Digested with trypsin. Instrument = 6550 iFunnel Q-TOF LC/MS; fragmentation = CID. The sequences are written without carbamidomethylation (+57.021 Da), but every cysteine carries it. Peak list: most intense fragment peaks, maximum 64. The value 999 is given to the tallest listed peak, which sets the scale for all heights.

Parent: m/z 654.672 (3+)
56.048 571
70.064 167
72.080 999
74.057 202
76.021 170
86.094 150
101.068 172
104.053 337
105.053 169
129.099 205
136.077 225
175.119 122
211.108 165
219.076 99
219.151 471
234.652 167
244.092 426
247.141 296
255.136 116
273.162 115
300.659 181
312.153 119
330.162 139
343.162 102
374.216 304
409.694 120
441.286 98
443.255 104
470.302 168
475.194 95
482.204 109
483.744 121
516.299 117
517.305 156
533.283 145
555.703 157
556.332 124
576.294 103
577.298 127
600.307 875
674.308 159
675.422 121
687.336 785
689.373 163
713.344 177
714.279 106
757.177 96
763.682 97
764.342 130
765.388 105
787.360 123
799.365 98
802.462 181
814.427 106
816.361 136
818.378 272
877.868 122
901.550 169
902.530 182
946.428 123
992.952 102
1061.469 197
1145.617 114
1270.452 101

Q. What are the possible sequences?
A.
1. VFISELLVDQMSPEAQR, high

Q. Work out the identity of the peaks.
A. imm V 72.08, y5 600.31, y6 687.34, a2 219.15, internal DQ 244.09, imm M 104.05, y3 374.22, b2 247.14, y7 818.38, y9 1061.47, y5^2 300.66, b7 802.46, b8 901.55, imm P 70.06, imm L/I 86.09, internal ISE 330.16, y8 946.43, y1 175.12, y7^2 409.69, internal ISE-H2O 312.15, b5 576.29, internal VDQ 343.16

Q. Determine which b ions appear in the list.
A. b2, b5, b7 and b8.